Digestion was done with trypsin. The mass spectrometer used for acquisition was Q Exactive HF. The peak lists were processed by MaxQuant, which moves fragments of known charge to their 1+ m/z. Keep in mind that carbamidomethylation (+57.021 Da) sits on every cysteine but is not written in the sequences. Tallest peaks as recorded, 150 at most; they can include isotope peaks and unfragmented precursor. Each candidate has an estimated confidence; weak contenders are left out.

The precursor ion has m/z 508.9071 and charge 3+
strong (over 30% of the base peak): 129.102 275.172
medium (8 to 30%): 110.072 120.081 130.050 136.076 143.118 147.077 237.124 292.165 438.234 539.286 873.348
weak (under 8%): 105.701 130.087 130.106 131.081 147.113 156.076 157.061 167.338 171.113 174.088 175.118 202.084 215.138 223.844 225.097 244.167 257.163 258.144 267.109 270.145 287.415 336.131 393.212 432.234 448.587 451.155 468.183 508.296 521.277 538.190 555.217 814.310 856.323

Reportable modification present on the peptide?
Modifications to report: none.

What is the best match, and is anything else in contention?
#1 NSEHSFGGGLTYKQ [99%]

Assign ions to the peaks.
110.072 = imm H, 120.081 = imm F, 130.050 = y1-17, 136.076 = imm Y, 143.118 = internal GL-28, 147.077 = y1, 171.113 = internal GL, 174.088 = a2, 202.084 = b2, 215.138 = internal LT, 225.097 = internal HS, 257.163 = y2-18, 258.144 = y2-17, 267.109 = internal EH, 270.145 = y4^2+, 275.172 = y2, 292.165 = internal YK, 393.212 = internal TYK, 438.234 = y3, 451.155 = b4-17, 468.183 = b4, 521.277 = y4-18, 538.190 = b5-17, 539.286 = y4, 555.217 = b5, 856.323 = b9-17, 873.348 = b9

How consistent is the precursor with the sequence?
The computed m/z is 508.9074; the error is therefore -0.7 ppm.